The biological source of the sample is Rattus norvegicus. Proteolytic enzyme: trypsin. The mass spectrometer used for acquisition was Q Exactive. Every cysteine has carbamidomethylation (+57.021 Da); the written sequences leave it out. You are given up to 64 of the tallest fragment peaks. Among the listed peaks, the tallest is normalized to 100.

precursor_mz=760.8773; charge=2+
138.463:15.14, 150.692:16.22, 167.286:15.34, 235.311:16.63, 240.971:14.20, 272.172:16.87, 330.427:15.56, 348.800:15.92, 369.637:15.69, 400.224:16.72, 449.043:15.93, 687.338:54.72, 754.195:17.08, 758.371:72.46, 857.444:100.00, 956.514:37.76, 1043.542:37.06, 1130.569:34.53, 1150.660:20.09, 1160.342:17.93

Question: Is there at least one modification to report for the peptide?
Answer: Negative.

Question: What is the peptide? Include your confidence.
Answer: TSTTSSVVASAEQPR (0.90)

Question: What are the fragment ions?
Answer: y2 at 272.172, y3 at 400.224, y6 at 687.338, y7 at 758.371, y8 at 857.444, y9 at 956.514, y10 at 1043.542, y11 at 1130.569

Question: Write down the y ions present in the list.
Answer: y2, y3, y6, y7, y8, y9, y10 and y11.

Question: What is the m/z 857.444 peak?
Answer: m/z: 857.444 | Ion: y8 | Description: the last 8 residues (VASAEQPR), charge 1+

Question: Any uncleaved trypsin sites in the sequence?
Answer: Missed sites: 0.

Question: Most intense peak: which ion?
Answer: Peak at m/z 857.444, assigned y8: the last 8 residues (VASAEQPR), charge 1+.